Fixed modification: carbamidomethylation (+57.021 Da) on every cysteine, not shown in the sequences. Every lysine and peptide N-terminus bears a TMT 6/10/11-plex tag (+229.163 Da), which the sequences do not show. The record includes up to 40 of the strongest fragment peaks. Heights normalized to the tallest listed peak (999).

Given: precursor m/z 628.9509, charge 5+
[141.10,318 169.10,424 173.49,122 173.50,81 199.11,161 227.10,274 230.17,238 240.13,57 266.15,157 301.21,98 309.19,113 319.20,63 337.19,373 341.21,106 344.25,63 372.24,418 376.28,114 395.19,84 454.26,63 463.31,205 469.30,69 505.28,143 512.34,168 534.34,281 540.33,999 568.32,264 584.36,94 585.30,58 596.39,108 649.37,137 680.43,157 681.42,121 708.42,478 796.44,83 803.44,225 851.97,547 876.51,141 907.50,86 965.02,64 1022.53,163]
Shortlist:
#1 AAPAPAPAPAPAPEPPKEPEFDASK (prob. 0.99)
PTMs: only the fixed ones | Molecular formula: C136[13C]12H229N30[15N]3O41 | Theoretical neutral mass: 3139.7162 Da | Precursor mass error: +0.6 ppm | Backbone bonds with an ion: 15 of 24 | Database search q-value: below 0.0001 | Neutral mass: 3139.718 Da | Order not shown by the fragments: P5-A6, P7-A8, P9-A12, P13-E14, P16-E18, P19-E20
What each peak is: {"internal AP-CO": 141.10, "internal AP": 169.10, "internal PE-CO": 199.11, "internal PE": 227.10, "tag ion": 230.17, "internal APA": 240.13, "internal PAP": 266.15, "b1": 301.21, "internal APAP": 337.19, "a2": 344.25, "b2": 372.24, "y1": 376.28, "internal PAPE": 395.19, "y2": 463.31, "b3": 469.30, "internal PAPAPA": 505.28, "a4": 512.34, "y3": 534.34, "b4": 540.33, "y11³⁺": 568.32, "internal PKE": 584.36, "y4": 649.37, "a6": 680.43, "internal EPPK": 681.42, "b6": 708.42, "y5": 796.44, "y10²⁺": 803.44, "y11²⁺": 851.97, "b8": 876.51, "y13²⁺": 965.02, "y7": 1022.53}

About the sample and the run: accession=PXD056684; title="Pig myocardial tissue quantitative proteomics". The sample material stems from Sus scrofa domesticus. Sample details: strain: Large White; material: myocardial tissue. For digestion, trypsin was used. Acquisition: HCD on Orbitrap Fusion.